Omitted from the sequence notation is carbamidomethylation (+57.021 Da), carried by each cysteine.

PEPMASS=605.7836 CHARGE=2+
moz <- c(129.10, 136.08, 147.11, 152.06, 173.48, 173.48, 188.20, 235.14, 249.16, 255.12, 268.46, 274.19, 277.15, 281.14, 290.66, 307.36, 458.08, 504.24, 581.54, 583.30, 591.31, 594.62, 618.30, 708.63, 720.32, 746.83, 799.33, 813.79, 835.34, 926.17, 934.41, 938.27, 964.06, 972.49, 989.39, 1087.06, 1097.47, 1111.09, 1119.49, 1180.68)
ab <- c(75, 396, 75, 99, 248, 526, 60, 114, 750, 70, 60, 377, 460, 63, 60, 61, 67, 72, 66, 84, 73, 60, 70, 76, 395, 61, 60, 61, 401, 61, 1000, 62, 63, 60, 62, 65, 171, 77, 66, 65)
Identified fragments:
y2: 274.19
y4: 504.24
y6: 720.32
y7: 835.34
y8: 934.41
y9: 1097.47
b2: 277.15
a2: 249.16
Imm-Y: 136.08
Candidate: IYVDTDDDVR, probability 0.99
PTMs: none
Formula: C51H79N13O21
Theoretical neutral mass: 1209.5513 Da
Precursor error: +1.1 ppm
Intensity explained: 59%
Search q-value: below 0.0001
Organism: Chlamydomonas reinhardtii
Neutral mass: 1209.553 Da

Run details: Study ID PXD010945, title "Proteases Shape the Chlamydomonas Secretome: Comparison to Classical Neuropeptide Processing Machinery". The sample was sourced from Chlamydomonas reinhardtii. Conditions of this sample: material: soluble secretome of mating gametes; extract: SDS-PAGE gel slice, tryptic digest. The enzyme used for digestion was trypsin. Setup: Orbitrap Fusion, HCD.